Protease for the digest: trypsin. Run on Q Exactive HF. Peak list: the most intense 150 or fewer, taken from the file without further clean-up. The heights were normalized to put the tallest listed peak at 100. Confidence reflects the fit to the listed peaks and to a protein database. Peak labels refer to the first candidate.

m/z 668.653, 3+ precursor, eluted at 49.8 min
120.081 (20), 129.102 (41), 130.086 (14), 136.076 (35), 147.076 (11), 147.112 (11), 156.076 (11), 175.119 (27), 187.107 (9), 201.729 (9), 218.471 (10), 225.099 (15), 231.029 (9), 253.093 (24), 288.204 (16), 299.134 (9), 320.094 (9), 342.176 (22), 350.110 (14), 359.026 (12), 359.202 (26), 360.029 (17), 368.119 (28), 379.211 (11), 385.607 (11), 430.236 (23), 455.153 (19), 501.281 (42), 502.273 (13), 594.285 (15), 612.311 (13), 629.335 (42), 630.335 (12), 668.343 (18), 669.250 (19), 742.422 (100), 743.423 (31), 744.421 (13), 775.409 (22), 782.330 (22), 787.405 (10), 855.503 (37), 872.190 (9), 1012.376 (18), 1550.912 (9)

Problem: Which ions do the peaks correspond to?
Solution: 742.422 (y7) | 501.281 (y5) | 629.335 (y6) | 855.503 (y8) | 743.423 (y7 M+1) | 368.119 (b3) | 175.119 (y1) | 359.202 (y3) | 253.093 (DH internal) | 430.236 (y4) | 782.330 (b7) | 775.409 (y14++) | 342.176 (y3-NH3) | 455.153 (b4) | 1012.376 (b9) | 225.099 (HS internal) | 350.110 (b3-H2O) | 612.311 (y6-NH3) | 744.421 (y7 M+2) | 630.335 (y6 M+1) | 187.107 (SV internal)

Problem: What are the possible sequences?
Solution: DDHSVDIDDHILQAAPSR
How sure: 99%